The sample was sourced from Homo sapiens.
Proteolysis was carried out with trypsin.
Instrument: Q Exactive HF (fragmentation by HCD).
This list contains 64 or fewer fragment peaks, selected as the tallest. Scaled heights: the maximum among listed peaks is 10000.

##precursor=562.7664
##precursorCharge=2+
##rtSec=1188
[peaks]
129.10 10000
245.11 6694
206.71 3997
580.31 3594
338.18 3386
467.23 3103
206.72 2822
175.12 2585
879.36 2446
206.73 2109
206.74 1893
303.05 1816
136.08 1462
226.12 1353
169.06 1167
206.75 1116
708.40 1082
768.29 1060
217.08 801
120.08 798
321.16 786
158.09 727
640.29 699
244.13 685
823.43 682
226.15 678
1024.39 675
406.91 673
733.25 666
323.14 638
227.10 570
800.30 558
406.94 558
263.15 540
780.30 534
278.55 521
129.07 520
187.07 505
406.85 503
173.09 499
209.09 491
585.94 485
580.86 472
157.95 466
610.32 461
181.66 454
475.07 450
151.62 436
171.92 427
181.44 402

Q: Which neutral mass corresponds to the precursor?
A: The expression (m/z − 1.00728) × 2 evaluates to 1123.518 Da.

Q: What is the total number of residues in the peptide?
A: 9 residues in total.

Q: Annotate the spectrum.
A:
ion	m/z
y1	175.12
y2	338.18
y3	467.23
y4	580.31
y5	708.40
y6	823.43
b2	187.07
y1-NH3	158.09
y2-NH3	321.16
b2-H2O	169.06
b6-H2O	640.29
Y immonium	136.08

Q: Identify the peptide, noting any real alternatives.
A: EGDDKIEYR, probability 99%

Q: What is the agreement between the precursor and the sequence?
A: The error is +3.3 ppm, given a calculated m/z of 562.7646.

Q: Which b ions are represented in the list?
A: b2.

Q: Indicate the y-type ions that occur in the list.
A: y1, y2, y3, y4, y5 and y6.